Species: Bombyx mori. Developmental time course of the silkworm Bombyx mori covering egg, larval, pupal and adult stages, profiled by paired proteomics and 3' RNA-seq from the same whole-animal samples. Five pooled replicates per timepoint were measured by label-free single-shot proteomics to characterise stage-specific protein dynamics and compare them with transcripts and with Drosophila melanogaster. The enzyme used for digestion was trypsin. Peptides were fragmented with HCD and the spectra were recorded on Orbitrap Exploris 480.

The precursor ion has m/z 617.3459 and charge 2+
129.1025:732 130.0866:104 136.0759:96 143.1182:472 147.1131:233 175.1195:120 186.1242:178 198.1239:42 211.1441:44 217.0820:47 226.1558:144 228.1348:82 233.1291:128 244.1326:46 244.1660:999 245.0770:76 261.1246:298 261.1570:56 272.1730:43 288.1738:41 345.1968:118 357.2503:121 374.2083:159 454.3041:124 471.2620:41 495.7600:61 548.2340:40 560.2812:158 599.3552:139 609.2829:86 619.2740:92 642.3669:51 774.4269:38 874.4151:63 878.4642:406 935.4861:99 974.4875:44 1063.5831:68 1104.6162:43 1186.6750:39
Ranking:
  (cam)-LGKPASYEAIK | 70%
  LGK(cam)PASYEAIK | 15%
Observed mass: 1232.677 Da
Peak assignments (top candidate): {"y1-H2O": 129.1025, "y1-NH3": 130.0866, "Imm-Y": 136.0759, "a1": 143.1182, "y1": 147.1131, "b2": 228.1348, "PASYE internal": 548.2340, "PASYEA internal": 619.2740, "y8": 878.4642, "b9": 974.4875, "y10": 1063.5831}